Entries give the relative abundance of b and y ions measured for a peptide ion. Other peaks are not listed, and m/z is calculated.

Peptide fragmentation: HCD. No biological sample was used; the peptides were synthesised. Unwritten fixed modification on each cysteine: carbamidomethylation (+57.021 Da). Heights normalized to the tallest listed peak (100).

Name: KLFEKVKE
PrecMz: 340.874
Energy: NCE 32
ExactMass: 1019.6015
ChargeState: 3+
mz: [148.060, 252.163, 276.155, 373.234, 375.224, 389.255, 390.219, 446.761, 503.319, 518.297, 632.361, 779.430]
RelativeIntensity: [48, 7, 100, 7, 34, 10, 24, 10, 38, 10, 45, 38]
ann: ["y(1)", "y(4) 2+", "y(2)", "b(6) 2+", "y(3)", "b(3)", "y(6) 2+", "y(7) 2+", "y(4)", "b(4)", "y(5)", "y(6)"]

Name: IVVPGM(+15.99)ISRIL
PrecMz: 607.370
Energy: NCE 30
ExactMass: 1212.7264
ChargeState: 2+
mz: [132.102, 213.160, 312.228, 374.723, 451.760, 488.319, 501.294, 601.403, 748.439, 805.460, 902.513, 1001.581]
RelativeIntensity: [1, 79, 8, 1, 100, 5, 25, 4, 2, 8, 53, 8]
ann: ["y(1)", "b(2)", "b(3)", "y(6) 2+", "y(8) 2+", "y(4)", "y(9) 2+", "y(5)", "y(6)", "y(7)", "y(8)", "y(9)"]

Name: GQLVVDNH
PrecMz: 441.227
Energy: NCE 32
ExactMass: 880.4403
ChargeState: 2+
mz: [156.077, 186.087, 270.120, 299.171, 385.147, 398.240, 484.215, 583.283, 696.367]
RelativeIntensity: [45, 100, 38, 23, 33, 2, 55, 35, 21]
ann: ["y(1)", "b(2)", "y(2)", "b(3)", "y(3)", "b(4)", "y(4)", "y(5)", "y(6)"]

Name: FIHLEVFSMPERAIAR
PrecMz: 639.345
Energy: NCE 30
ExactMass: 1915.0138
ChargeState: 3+
mz: [175.119, 261.160, 293.693, 398.219, 406.741, 511.303, 515.777, 589.311, 638.845, 640.345, 703.366, 739.414, 759.909, 828.438]
RelativeIntensity: [8, 8, 5, 41, 3, 5, 5, 17, 31, 17, 92, 2, 100, 66]
ann: ["y(1)", "b(2)", "y(5) 2+", "b(3)", "y(7) 2+", "b(4)", "y(9) 2+", "y(10) 2+", "y(11) 2+", "b(5)", "y(12) 2+", "b(6)", "y(13) 2+", "y(14) 2+"]

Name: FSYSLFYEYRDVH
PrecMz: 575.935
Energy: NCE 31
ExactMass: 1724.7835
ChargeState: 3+
mz: [156.077, 235.108, 255.145, 345.172, 370.172, 398.171, 409.693, 485.203, 491.225, 526.273, 564.759, 598.287, 621.301, 664.817, 689.337, 746.349, 789.865, 818.379, 981.442, 1128.511, 1241.595, 1328.627]
RelativeIntensity: [100, 36, 40, 3, 4, 2, 3, 2, 13, 6, 43, 2, 27, 47, 22, 32, 24, 30, 52, 33, 5, 6]
ann: ["y(1)", "b(2)", "y(2)", "y(5) 2+", "y(3)", "b(3)", "y(6) 2+", "b(4)", "y(7) 2+", "y(4)", "y(8) 2+", "b(5)", "y(9) 2+", "y(10) 2+", "y(5)", "y(11) 2+", "y(12) 2+", "y(6)", "y(7)", "y(8)", "y(9)", "y(10)"]

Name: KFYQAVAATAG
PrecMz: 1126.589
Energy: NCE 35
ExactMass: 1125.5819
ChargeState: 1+
mz: [276.171, 567.293, 638.330, 737.398, 808.435, 879.472, 980.520, 1051.557]
RelativeIntensity: [20, 21, 100, 90, 83, 64, 25, 15]
ann: ["b(2)", "b(4)", "b(5)", "b(6)", "b(7)", "b(8)", "b(9)", "b(10)"]

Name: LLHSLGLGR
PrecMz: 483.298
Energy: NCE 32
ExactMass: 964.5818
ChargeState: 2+
mz: [175.119, 227.175, 364.234, 370.214, 402.246, 426.756, 451.266, 515.330, 602.362, 739.421, 852.505]
RelativeIntensity: [8, 2, 17, 100, 17, 17, 2, 25, 76, 31, 2]
ann: ["y(1)", "b(2)", "b(3)", "y(7) 2+", "y(4)", "y(8) 2+", "b(4)", "y(5)", "y(6)", "y(7)", "y(8)"]

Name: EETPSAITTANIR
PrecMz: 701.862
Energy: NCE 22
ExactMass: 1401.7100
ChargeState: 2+
mz: [175.119, 259.092, 288.203, 360.140, 402.246, 473.283, 522.296, 544.225, 572.820, 574.331, 615.262, 675.378, 728.346, 788.462, 829.394, 859.500, 946.532, 1043.584, 1144.632]
RelativeIntensity: [2, 11, 2, 16, 5, 5, 100, 1, 43, 11, 6, 53, 8, 30, 1, 10, 7, 58, 7]
ann: ["y(1)", "b(2)", "y(2)", "b(3)", "y(3)", "y(4)", "y(10) 2+", "b(5)", "y(11) 2+", "y(5)", "b(6)", "y(6)", "b(7)", "y(7)", "b(8)", "y(8)", "y(9)", "y(10)", "y(11)"]